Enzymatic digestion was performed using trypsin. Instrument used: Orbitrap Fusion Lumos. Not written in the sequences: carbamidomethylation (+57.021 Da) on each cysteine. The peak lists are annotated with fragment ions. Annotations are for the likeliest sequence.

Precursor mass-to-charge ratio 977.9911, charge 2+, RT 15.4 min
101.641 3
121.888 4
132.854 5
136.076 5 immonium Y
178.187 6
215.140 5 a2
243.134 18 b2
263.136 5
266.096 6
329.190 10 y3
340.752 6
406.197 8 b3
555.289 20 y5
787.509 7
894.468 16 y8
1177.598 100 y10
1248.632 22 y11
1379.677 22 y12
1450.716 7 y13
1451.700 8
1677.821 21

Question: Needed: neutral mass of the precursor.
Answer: 1953.968 Da; that is (m/z − 1.00728) times 2.

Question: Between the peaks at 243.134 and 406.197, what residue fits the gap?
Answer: Spacing 163.063 -> tyrosine (Y), residue mass 163.063.

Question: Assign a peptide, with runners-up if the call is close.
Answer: IEYVAMAPWPLEPEGPR (confidence 0.99)

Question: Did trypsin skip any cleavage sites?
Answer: None were missed.

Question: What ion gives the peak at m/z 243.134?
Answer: m/z 243.134 is identified as b2, representing the first 2 residues (IE), charge 1+.

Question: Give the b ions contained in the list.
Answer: b2 and b3.